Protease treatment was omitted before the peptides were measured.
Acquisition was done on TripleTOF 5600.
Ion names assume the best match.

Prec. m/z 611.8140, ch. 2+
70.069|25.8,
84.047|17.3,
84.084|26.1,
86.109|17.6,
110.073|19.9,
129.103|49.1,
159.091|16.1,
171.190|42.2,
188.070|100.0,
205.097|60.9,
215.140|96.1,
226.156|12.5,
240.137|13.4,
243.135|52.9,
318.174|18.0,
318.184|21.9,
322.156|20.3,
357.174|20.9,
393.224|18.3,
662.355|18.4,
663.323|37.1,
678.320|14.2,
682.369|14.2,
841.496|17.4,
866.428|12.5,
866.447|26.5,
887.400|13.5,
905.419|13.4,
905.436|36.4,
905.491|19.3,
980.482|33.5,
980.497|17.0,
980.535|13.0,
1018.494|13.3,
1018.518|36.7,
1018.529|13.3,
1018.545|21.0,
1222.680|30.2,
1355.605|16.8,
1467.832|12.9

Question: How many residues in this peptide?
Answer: Residue count: 10.

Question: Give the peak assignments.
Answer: 205.097 is y1, 318.184 is y2, 682.369 is y5, 866.447 is y7, 980.497 is y8, 243.135 is b2, 357.174 is b3, 678.320 is b6, 905.436 is b8, 1018.529 is b9, 215.140 is a2, 110.073 is imm(H), 159.091 is imm(W)

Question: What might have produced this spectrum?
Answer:
1. LENPSHVQLW [secure, 99%]

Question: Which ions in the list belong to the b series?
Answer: b2, b3, b6, b8 and b9.

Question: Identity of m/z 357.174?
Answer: It is b3 at m/z 357.174: the first 3 residues (LEN), charge 1+.

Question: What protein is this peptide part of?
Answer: Zinc finger C3H1 domain-containing protein (ZFC3H1, O60293), residues 1355 to 1364.

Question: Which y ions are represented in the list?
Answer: y1, y2, y5, y7 and y8.